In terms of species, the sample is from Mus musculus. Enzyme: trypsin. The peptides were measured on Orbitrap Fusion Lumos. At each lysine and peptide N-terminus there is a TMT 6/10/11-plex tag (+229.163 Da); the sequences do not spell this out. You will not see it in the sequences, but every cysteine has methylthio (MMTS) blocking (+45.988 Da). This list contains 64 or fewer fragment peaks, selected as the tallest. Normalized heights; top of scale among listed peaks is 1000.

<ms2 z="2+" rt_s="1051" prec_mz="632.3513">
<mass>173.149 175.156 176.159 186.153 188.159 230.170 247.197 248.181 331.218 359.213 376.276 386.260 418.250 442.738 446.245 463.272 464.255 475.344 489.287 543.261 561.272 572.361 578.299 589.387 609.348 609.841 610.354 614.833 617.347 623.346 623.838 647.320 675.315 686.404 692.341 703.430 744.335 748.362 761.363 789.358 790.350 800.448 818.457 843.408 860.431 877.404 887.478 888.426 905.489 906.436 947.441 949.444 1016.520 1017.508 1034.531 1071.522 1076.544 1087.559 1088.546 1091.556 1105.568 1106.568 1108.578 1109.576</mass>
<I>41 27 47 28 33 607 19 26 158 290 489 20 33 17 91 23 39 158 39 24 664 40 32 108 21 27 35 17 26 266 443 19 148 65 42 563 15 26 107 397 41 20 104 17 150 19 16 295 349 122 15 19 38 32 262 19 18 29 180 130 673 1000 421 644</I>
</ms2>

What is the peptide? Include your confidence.
ESDNNVK (confidence 0.99)

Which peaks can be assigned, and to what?
b3 (561.272) | cleaved tag (230.170) | y4 (703.430) | y1 (376.276) | p-NH3++ (623.838) | b5 (789.358) | y6 (905.489) | b6 (888.426) | b1 (359.213) | p-H2O++ (623.346) | a1 (331.218) | y2 (475.344) | a6 (860.431) | b4 (675.315) | y3 (589.387) | a5 (761.363) | y5 (818.457) | b2 (446.245) | y4-NH3 (686.404) | y3-NH3 (572.361) | a2 (418.250) | b3-H2O (543.261) | y5-H2O (800.448) | a4 (647.320) | y6-H2O (887.478)

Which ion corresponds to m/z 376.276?
m/z 376.276 = y1; the last residue (K), charge 1+.

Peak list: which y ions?
y1, y2, y3, y4, y5 and y6.

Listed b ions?
b1, b2, b3, b4, b5 and b6.

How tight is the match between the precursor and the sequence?
The computed m/z is 632.3509; the error is therefore +0.6 ppm.